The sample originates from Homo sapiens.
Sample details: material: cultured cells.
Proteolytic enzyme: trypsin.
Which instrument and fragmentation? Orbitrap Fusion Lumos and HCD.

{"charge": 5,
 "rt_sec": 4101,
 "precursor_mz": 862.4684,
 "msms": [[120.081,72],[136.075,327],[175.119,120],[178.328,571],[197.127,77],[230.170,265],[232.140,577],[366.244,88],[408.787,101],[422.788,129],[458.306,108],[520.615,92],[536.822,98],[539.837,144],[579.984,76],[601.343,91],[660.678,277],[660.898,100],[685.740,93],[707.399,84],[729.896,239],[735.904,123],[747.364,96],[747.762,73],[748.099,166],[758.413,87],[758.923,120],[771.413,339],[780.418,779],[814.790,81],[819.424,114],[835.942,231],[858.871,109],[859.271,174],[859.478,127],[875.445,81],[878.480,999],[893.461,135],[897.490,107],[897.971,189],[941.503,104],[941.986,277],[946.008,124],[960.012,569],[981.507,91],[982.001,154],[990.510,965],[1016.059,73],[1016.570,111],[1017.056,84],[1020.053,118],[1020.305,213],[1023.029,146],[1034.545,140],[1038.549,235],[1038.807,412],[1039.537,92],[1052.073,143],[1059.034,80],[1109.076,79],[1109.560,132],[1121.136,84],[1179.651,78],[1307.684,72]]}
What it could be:
1. [TMT6plex]-ATK[TMT6plex]SPEEGAETPVYLALLPPDAEGPHGQFVSEK[TMT6plex]R (prob. 0.90)
Mods: a TMT 6/10/11-plex tag on the N-terminus, a TMT 6/10/11-plex tag on K3 and a TMT 6/10/11-plex tag on K33
Theoretical neutral mass: 4307.3046 Da
Precursor mass error: +0.2 ppm
From protein: Carbonyl reductase [NADPH] 1 (CBR1, P16152)
Location: 240-273
Protein's organism: Homo sapiens
Measured neutral mass: 4307.306 Da
Order taken from the database: A1-E6, G8-E10, P12-V13, L15-A16, A22-E23, P25-H26, G27-K33
Labelled peaks:
878.480	b13^2
990.510	y16^2
780.418	b11^2
960.012	b14^2
771.413	b11-H2O^2
136.075	imm Y
660.678	y16^3
941.986	y15^2
230.170	tag ion
729.896	b10^2
1038.549	y17-NH3^2
835.942	y13^2
982.001	y16-NH3^2
1052.073	b16^2
893.461	y14^2
735.904	y11^2
175.119	y1
858.871	precursor-H2O^5
536.822	b6^2
981.507	y16-H2O^2
601.343	b7^2
707.399	y10^2
1179.651	y8
197.127	int PV
120.081	imm F